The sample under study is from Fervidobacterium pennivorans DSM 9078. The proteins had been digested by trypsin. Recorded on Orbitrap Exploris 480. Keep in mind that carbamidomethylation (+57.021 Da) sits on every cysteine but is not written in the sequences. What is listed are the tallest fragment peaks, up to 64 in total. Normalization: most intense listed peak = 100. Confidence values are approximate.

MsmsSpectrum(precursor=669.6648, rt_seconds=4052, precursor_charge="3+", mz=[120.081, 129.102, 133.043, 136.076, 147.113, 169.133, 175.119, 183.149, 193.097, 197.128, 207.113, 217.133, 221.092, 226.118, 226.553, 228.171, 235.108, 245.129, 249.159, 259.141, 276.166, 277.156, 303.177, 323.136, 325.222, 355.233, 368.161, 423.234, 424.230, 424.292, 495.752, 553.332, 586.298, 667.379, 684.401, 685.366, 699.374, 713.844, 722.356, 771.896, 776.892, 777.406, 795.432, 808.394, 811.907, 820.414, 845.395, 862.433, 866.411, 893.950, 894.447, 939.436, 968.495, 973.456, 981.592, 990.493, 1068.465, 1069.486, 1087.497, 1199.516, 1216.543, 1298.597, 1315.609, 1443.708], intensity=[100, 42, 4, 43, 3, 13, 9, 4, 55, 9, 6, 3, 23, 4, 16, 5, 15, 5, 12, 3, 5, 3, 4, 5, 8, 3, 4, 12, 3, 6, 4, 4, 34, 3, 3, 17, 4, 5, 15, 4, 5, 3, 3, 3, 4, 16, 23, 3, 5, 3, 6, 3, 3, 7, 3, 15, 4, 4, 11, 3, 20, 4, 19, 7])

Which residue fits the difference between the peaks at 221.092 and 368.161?
Taking the difference yields 147.069, in agreement with phenylalanine (F), residue mass 147.068.

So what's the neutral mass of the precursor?
First m/z − 1.00728, then × 3: 2005.973 Da.

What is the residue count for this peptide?
Number of residues: 16.

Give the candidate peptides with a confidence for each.
1. GYFPVKVENQCVYFTR	0.99

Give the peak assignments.
120.081: immonium F, 193.097: a(2), 136.076: immonium Y, 586.298: y(4), 845.395: y(6), 221.092: b(2), 1216.543: y(9), 1315.609: y(10), 685.366: y(5), 820.414: y(13)++, 722.356: y(11)++, 169.133: internal-PV-CO, 423.234: y(3), 1087.497: y(8), 175.119: y(1), 197.128: internal-PV, 325.222: internal-PVK, 1443.708: y(11), 973.456: y(7), 424.292: internal-PVKV, 894.447: y(14)++ isotope, 245.129: internal-FP, 276.166: y(2), 228.171: internal-VK, 713.844: y(11)-NH3++, 866.411: b(14)++, 133.043: immonium C(cam), 811.907: y(13)-NH3++, 771.896: y(12)++, 368.161: b(3), 1069.486: y(8)-H2O, 553.332: internal-PVKVE, 1199.516: y(9)-NH3, 893.950: y(14)++, 217.133: internal-FP-CO, 667.379: internal-PVKVEN, 259.141: y(2)-NH3